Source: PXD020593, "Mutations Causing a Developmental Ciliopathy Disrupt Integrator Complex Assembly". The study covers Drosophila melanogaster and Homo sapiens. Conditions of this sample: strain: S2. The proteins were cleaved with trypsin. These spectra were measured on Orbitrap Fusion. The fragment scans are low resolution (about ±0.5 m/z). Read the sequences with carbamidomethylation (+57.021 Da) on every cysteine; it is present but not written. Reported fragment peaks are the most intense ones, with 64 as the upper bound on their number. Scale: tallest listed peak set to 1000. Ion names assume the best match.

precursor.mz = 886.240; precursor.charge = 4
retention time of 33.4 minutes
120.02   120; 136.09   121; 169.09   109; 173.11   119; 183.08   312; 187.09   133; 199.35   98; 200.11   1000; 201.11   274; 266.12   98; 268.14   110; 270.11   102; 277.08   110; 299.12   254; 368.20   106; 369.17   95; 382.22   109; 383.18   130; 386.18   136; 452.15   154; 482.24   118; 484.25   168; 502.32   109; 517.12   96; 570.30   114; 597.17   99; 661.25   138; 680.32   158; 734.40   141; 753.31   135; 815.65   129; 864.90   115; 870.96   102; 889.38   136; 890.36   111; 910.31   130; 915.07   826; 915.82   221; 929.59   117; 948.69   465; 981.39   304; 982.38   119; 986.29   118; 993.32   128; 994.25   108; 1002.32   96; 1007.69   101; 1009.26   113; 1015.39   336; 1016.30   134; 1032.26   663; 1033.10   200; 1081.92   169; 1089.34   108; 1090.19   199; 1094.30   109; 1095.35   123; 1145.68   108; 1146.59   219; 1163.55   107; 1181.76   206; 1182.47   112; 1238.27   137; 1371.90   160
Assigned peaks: 200.11 b2+; 915.07 y25+++; 1032.26 y18++; 948.69 y26+++; 1015.39 y28+++; 183.08 b2-NH3+; 299.12 b3+; 1146.59 y20++; 1181.76 y21++; 1081.92 y30+++; 1371.90 y25++; 661.25 y6+; 1238.27 y22++; 386.18 b4+; 889.38 y8+; 986.29 y27+++; 482.24 b5-NH3+; 570.30 y10++; 368.20 b4-H2O+
Rank 1: AQVSLSLTPAVLALDPEEKIPTEHILDVSQVTK
Chance of being right: 99%
Mods: none; Chemical formula: C158H265N39O52; Calculated monoisotopic mass: 3540.9291 Da; Matched intensity: 49%; Source protein: General transcription factor IIF subunit 2 (TfIIFbeta, P41900); Location: 60-92; Order not shown by the fragments: A1-Q2, P9-V11, L14-D15, P16-E23, H24-I25, L26-D27, V28-K33